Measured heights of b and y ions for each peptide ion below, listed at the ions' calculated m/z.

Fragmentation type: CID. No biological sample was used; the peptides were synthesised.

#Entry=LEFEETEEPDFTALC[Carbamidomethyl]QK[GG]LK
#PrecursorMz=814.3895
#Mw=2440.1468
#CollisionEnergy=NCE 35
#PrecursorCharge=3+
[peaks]
243.134/0.100 b2
260.197/0.020 y2
315.700/0.030 y4 2+
390.202/0.110 b3
395.716/0.060 y5 2+
452.258/0.060 y6 2+
487.776/0.100 y7 2+
502.335/0.070 y3
519.245/0.140 b4
538.300/0.070 y8 2+
611.834/0.080 y9 2+
630.393/0.130 y4
648.288/0.130 b5
669.348/0.070 y10 2+
717.874/0.690 y11 2+
749.335/0.200 b6
782.395/1.000 y12 2+
790.424/0.300 y5
846.917/0.250 y13 2+
878.378/0.080 b7
897.441/0.940 y14 2+
903.508/0.150 y6
961.962/0.470 y15 2+
974.545/0.130 y7
1007.420/0.130 b8
1026.483/0.310 y16 2+
1075.593/0.100 y8
1091.486/0.190 b17 2+
1100.017/0.820 y17 2+
1104.473/0.030 b9
1148.028/0.070 b18 2+
1164.539/0.070 y18 2+
1219.500/0.040 b10
1222.661/0.040 y9
1337.688/0.010 y10
1366.568/0.040 b11
1434.741/0.080 y11
1538.653/0.020 b13
1563.784/0.020 y12
$$$$

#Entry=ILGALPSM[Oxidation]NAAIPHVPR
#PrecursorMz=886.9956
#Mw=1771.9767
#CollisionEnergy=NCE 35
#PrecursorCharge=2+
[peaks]
272.172/0.050 y2
355.234/0.050 b4
371.240/0.030 y3
468.318/0.050 b5
508.299/0.020 y4
605.352/1.000 y5
652.403/0.010 b7
653.340/0.150 y12 2+
701.879/0.010 b14 2+
709.882/0.080 y13 2+
718.436/0.040 y6
745.401/0.020 y14 2+
773.912/0.100 y15 2+
789.473/0.050 y7
799.438/0.020 b8
830.454/0.020 y16 2+
860.510/0.040 y8
974.553/0.030 y9
984.518/0.030 b10
1055.555/0.080 b11
1121.588/0.010 y10
1168.639/0.320 b12
1305.673/0.300 y12
1402.751/0.020 b14
1418.757/0.010 y13
1501.820/0.100 b15
$$$$

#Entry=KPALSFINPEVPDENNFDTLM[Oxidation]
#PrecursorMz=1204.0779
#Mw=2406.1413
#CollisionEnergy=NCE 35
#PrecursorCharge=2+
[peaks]
380.185/0.010 y3
410.276/0.030 b4
495.212/0.030 y4
497.308/0.020 b5
642.280/0.040 y5
644.377/0.090 b6
647.364/0.020 b12 2+
704.877/0.040 b13 2+
756.323/0.050 y6
757.461/0.460 b7
769.398/0.040 b14 2+
826.420/0.010 b15 2+
870.366/0.080 y7
871.504/1.000 b8
883.441/0.020 b16 2+
956.976/0.030 b17 2+
968.556/0.060 b9
999.409/0.100 y8
1014.489/0.090 b18 2+
1065.013/0.070 b19 2+
1097.599/0.330 b10
1114.436/0.060 y9
1121.555/0.520 b20 2+
1196.667/0.660 b11
1211.489/0.320 y10
1293.720/0.050 b12
1310.557/0.210 y11
1408.747/0.110 b13
1439.599/0.020 y12
1536.652/0.720 y13
1537.790/0.650 b14
1650.695/0.250 y14
1651.833/0.270 b15
1763.779/0.020 y15
1765.875/0.060 b16
1910.848/0.010 y16
1912.944/0.060 b17
1997.880/0.010 y17
$$$$

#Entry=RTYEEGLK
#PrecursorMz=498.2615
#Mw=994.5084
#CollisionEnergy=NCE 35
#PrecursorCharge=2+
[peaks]
147.113/0.098 y1
260.197/0.073 y2
317.218/0.537 y3
340.156/0.024 b5 2+
368.667/0.049 b6 2+
420.211/0.098 y7 2+
421.219/0.122 b3
425.209/0.049 b7 2+
446.261/0.512 y4
550.262/0.659 b4
575.304/0.024 y5
679.305/0.708 b5
736.326/0.463 b6
738.367/0.073 y6
839.415/0.244 y7
849.410/1.000 b7
$$$$

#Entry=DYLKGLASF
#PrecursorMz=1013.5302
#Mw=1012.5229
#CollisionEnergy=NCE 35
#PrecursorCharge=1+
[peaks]
392.182/0.170 b3
494.261/0.020 y5
520.277/0.100 b4
577.298/0.170 b5
622.356/0.430 y6
690.382/0.700 b6
735.440/0.260 y7
761.419/1.000 b7
848.451/0.700 b8
898.503/0.390 y8
$$$$

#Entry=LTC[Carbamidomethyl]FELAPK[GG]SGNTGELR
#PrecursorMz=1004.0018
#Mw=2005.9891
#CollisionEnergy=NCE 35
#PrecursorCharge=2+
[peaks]
474.267/0.020 y4
538.278/0.010 y9 2+
575.315/0.020 y5
586.805/0.020 y10 2+
622.323/0.010 y11 2+
651.281/0.030 b5
689.358/0.020 y6
746.379/0.100 y7
764.365/0.040 b6
833.411/0.100 y8
835.402/0.130 b7
896.936/0.070 y15 2+
947.460/0.090 y16 2+
1075.549/0.020 y9
1172.602/1.000 y10
1174.593/0.110 b9
1243.639/0.270 y11
1261.625/0.010 b10
1356.723/0.080 y12
1485.766/0.020 y13
1632.834/0.010 y14
1832.885/0.010 b16
$$$$